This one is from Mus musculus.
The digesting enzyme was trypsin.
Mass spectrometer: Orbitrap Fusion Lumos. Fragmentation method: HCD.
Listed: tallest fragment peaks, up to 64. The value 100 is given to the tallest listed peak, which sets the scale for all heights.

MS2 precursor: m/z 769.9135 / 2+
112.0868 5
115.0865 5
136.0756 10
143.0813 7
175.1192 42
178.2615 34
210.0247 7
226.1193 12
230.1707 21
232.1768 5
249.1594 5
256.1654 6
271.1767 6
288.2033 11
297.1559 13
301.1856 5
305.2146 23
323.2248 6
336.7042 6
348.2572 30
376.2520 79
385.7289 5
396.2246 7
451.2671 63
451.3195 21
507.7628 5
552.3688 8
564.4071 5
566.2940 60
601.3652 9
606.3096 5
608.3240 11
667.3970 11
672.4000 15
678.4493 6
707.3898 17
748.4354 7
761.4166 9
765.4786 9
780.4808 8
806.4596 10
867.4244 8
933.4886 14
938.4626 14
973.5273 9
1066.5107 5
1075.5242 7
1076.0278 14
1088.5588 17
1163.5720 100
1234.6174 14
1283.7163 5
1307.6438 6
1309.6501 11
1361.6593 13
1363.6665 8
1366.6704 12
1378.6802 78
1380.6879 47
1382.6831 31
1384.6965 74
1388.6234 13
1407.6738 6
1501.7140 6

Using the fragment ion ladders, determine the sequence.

The precursor at m/z 769.9135, charge 2+, has a neutral mass of 1537.812 Da.

y series (read from the C-terminus; start 19.018, water plus a proton):
y1 175.1192: +156.1014 = R
y2 288.2033: +113.0841 = L/I
y3 451.2671: +163.0638 = Y
y4 566.2940: +115.0269 = D
y(n) 867.4244: +301.1304 = an open gap
y(n) 938.4626: +71.0382 = A
y(n) 1066.5107: +128.0481 = Q
y(n) 1163.5720: +97.0613 = P
Interval from the last y ion to the full peptide (MH+): 375.25 = A with the terminal +304.21

From a start of one proton (1.007), the b ions read from the N-terminal end:
b1 376.2520: +375.2447 = A with the terminal +304.21
b3 601.3652: +225.1132 = a gap consistent with P + Q
b4 672.4000: +71.0348 = A
b(n) 973.5273: +301.1273 = an open gap
b(n) 1088.5588: +115.0315 = D
Last b ion to MH+ minus water: 432.25 = an open gap

That gives (tmtpro)-APQA<301.1273>DYLR; these steps do not settle the rest. L = Leu or Ile.

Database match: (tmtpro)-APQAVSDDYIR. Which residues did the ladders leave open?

The gap of 301.1273 is VSD, calculated 301.127.
Its calculated mass is 1537.806 Da, and the precursor gives 1537.812.

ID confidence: 0.99
What each peak is: 1163.5720 (y10), 376.2520 (b1), 451.2671 (y3), 566.2940 (y4), 175.1192 (y1), 348.2572 (a1), 305.2146 (tag ion), 1088.5588 (b8), 672.4000 (b4), 938.4626 (y8), 297.1559 (internal PQA), 226.1193 (internal PQ), 288.2033 (y2), 136.0756 (Imm-Y), 601.3652 (b3), 973.5273 (b7), 867.4244 (y7), 396.2246 (internal PQAV), 271.1767 (y2-NH3), 112.0868 (Imm-R-NH3), 1066.5107 (y9)